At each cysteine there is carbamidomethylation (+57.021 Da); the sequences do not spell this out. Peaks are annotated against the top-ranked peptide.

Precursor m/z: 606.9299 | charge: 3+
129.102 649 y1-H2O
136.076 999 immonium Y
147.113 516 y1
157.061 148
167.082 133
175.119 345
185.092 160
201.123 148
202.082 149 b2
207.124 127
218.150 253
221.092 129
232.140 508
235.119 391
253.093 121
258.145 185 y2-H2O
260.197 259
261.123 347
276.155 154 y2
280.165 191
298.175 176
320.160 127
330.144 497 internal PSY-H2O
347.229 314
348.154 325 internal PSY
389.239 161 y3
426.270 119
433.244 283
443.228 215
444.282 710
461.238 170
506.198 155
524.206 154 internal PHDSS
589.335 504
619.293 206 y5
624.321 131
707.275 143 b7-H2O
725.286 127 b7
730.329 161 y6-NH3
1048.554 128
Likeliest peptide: SNPHDSSPSYQDDLEK
Posterior probability: 90%
Calculated mass: 1817.7704 Da
Mass error: -1.4 ppm
Explained intensity: 41%
Bonds covered: 6 of 15
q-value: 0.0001
Source protein: Epsin-2 (ENT2, Q05785)
Location: 167-182
Observed mass: 1817.768 Da

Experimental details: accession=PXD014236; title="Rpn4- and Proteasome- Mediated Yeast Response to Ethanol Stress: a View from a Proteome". Species: Saccharomyces cerevisiae. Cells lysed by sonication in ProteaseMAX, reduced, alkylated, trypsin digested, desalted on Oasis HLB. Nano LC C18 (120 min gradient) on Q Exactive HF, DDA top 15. Sample conditions: medium: YPD. Cleaved with trypsin. For these measurements the instrument was Q Exactive HF.